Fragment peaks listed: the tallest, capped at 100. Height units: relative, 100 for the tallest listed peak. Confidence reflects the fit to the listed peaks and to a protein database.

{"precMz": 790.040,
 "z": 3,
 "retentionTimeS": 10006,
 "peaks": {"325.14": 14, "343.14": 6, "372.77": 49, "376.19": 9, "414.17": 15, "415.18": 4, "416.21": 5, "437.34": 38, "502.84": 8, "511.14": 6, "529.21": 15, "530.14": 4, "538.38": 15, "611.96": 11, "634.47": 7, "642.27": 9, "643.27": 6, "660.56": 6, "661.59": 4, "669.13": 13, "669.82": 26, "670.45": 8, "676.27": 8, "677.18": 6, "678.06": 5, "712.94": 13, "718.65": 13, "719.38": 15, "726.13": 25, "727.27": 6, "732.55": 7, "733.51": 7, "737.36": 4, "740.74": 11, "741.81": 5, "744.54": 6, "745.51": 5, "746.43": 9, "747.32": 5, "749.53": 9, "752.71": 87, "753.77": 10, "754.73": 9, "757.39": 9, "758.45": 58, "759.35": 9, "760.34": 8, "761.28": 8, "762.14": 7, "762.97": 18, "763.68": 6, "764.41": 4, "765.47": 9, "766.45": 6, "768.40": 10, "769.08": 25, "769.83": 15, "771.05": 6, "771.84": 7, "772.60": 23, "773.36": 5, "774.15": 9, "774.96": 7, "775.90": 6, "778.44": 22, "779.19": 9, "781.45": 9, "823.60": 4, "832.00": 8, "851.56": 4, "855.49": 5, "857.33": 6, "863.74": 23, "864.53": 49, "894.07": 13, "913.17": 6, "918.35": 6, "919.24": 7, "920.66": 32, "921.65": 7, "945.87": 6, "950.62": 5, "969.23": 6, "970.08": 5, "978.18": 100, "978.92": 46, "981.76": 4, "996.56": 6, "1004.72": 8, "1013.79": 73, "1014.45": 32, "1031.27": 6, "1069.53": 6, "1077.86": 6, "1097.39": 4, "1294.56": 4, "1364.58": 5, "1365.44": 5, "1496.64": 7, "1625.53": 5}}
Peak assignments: b_3-H2O = 325.14; b_3 = 343.14; y_4++ = 372.77; y_1 = 376.19; b_4 = 414.17; b_4 isotope = 415.18; y_5++ = 437.34; y_6++ = 502.84; b_5-H2O = 511.14; b_5 = 529.21; b_5 isotope = 530.14; y_7++ = 538.38; y_8++ = 611.96; b_6 = 642.27; y_9++ = 669.82; y_10++ = 726.13; y_4 = 744.54; y_17+++ = 752.71; y_11-H2O++ = 781.45; y_12++ = 863.74; b_8 = 918.35; y_13++ = 920.66; y_14++ = 978.18; y_6 or y_15-H2O++ = 1004.72; y_15++ = 1013.79; b_12 = 1364.58; b_12 isotope = 1365.44
Possible peptides:
1. (ac)-ATQADLM(ox)ELDM(ox)AMEPDRK(tmt) - 99%
Mods: acetylation on the N-terminus, oxidation on M7, oxidation on M11 and a TMT 6/10/11-plex tag on K18 | Formula: C94[13C]4H163N24[15N]O36S3 | Matched intensity: 45% | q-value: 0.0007 | Protein match: Catenin beta-1 (Ctnnb1, Q02248) | Species: Mus musculus | Neutral mass: 2367.098 Da | Residues whose order the peaks leave open: T2-Q3, M7-E8, P15-R17

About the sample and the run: The sample comes from Mus musculus. The study tests whether alternative complement pathway factor B (Cfb) is needed for sub-RPE deposit formation in Efemp1 R345W knock-in mice, a model with features of age-related macular degeneration. Eye proteomes from aged mice of different genotypes were compared by TMT11 multiplexed quantitative proteomics. All runs are fractions of one pooled labelled sample. The peptides come from proteins digested with trypsin. Setup: Orbitrap Fusion Lumos, CID. Expect fragment mass errors of up to 0.5 m/z.